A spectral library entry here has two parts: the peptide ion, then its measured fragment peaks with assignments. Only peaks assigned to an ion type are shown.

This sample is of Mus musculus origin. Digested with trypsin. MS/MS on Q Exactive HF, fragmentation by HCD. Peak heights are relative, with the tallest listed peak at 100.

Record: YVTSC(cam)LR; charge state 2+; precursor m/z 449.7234
* 133.0422 -> 4 imm(C(cam));
* 136.0752 -> 100 imm(Y);
* 158.0917 -> 4 y1-17;
* 175.1183 -> 20 y1;
* 235.1428 -> 52 a2;
* 245.1239 -> 1 b2-18;
* 263.1372 -> 6 b2;
* 271.1748 -> 3 y2-17;
* 288.2002 -> 1 y2;
* 431.2049 -> 3 y3-17;
* 535.2646 -> 11 y4;
* 618.3021 -> 4 y5-18;
* 619.2859 -> 2 y5-17;
* 636.3101 -> 70 y5;
* 717.3669 -> 2 y6-18;
* 735.3770 -> 11 y6
ID confidence: very high, 99%

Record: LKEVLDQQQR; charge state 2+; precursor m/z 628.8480
* 158.0923 -> 8 y1-17;
* 175.1177 -> 64 y1;
* 240.1333 -> 13 int(KE-18);
* 242.1854 -> 35 b2;
* 258.1441 -> 12 int(KE);
* 371.2265 -> 26 b3;
* 542.2644 -> 7 y4-17;
* 559.2913 -> 37 y4;
* 674.3193 -> 28 y5;
* 787.3951 -> 50 y6;
* 886.4689 -> 59 y7;
* 1015.5146 -> 100 y8
ID confidence: very high, 99%